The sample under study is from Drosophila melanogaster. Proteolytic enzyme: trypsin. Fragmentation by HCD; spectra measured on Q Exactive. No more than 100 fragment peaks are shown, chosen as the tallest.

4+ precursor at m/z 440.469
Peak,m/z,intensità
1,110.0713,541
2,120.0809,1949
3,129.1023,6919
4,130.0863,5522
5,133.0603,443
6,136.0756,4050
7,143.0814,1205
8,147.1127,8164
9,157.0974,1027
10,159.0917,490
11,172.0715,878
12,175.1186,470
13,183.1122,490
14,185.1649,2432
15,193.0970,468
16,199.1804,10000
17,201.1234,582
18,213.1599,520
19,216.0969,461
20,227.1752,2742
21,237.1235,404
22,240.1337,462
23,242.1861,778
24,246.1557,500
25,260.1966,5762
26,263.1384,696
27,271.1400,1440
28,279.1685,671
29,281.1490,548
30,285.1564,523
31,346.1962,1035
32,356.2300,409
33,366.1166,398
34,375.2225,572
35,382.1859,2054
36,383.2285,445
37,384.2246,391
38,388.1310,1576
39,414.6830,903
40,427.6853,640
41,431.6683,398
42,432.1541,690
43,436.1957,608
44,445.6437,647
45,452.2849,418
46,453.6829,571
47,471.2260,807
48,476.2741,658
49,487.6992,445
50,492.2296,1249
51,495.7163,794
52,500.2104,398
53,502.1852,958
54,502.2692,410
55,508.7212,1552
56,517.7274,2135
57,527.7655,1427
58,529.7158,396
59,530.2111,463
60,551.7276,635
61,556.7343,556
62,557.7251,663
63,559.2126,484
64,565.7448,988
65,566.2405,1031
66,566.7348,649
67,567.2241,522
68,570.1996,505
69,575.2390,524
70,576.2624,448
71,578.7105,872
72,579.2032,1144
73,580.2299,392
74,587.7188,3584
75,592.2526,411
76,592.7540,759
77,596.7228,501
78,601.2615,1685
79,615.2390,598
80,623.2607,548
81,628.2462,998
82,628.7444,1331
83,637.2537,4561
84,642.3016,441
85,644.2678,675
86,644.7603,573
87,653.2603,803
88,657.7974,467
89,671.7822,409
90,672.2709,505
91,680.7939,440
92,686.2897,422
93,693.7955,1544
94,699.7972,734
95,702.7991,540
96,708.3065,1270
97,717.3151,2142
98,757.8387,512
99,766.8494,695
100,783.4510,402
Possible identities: unidentified
Neutral mass: 1757.847 Da